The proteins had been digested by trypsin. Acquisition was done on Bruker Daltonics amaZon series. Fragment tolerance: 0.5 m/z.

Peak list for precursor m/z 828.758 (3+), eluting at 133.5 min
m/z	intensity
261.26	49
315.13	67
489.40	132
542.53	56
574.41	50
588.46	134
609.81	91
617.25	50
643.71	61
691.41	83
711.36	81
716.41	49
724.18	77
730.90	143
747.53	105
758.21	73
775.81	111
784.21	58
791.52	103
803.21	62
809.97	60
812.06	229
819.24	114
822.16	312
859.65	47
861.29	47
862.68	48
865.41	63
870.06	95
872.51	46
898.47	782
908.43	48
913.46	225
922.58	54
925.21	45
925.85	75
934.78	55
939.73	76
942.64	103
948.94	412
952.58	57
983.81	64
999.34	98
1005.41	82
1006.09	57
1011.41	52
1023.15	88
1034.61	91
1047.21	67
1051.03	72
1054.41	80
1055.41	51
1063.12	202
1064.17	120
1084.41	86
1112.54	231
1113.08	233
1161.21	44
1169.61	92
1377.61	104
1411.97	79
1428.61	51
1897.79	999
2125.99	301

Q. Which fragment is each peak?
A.
  261.26 b2
  588.46 b5
  609.81 y11++
  617.25 y6
  730.90 y13++
  747.53 b13-H2O++
  791.52 y21+++
  870.06 y15++
  898.47 y16++
  934.78 b16++
  948.94 y17++
  1005.41 y18++
  1034.61 b18++
  1063.12 y19++ or b19++
  1112.54 y20++
  1169.61 b21++

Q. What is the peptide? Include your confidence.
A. LFVDITGDYDQDEDKLSIGNVK (0.99)

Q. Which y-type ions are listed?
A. y6, y11, y13, y15, y16, y17, y18, y20 and y21.